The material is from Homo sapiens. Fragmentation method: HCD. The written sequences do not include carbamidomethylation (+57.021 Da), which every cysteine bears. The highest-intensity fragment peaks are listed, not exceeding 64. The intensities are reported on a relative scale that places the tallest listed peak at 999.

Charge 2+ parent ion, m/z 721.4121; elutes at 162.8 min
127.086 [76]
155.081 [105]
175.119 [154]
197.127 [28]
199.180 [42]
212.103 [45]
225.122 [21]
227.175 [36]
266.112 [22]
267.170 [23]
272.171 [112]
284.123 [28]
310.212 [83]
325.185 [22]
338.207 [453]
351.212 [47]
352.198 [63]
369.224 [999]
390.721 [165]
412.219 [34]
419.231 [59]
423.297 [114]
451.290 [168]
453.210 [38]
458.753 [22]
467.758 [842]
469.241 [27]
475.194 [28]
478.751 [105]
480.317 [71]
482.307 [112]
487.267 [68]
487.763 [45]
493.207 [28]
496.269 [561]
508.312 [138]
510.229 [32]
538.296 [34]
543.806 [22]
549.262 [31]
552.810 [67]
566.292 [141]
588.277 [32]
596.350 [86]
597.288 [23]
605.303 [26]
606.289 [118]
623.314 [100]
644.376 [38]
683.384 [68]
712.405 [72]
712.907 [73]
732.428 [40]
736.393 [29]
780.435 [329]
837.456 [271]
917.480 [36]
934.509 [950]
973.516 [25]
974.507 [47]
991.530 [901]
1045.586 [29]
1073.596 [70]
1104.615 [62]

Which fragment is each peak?
175.119 [y1], 272.171 [y2], 369.224 [y3], 482.307 [y4], 596.350 [y5], 683.384 [y6], 780.435 [y7], 390.721 [y7^2+], 837.456 [y8], 419.231 [y8^2+], 934.509 [y9], 467.758 [y9^2+], 991.530 [y10], 496.269 [y10^2+], 1104.615 [y11], 552.810 [y11^2+], 225.122 [b2], 338.207 [b3], 451.290 [b4], 508.312 [b5], 1073.596 [b11], 351.212 [y3-H2O], 352.198 [y3-NH3], 917.480 [y9-NH3], 458.753 [y9-H2O^2+], 973.516 [y10-H2O], 974.507 [y10-NH3], 487.267 [y10-H2O^2+], 543.806 [y11-H2O^2+], 644.376 [b7-H2O], 197.127 [a2], 310.212 [a3], 423.297 [a4], 480.317 [a5], 712.405 [precursor-H2O^2+], 127.086 [GP-CO internal], 155.081 [GP internal], 199.180 [LL-CO internal], 212.103 [GPG internal], 227.175 [LL internal], 325.185 [NLP internal], 412.219 [PSNL internal], 453.210 [PGPSN internal], 566.292 [PGPSNL internal], 712.907 [precursor-H2O^2+ isotope]

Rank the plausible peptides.
(-17.03)-QLLLGPGPSNLPPR
Match probability: 99%
Alternatives: none

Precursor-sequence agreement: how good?
The m/z should be 721.4117 in theory, so the error is +0.5 ppm.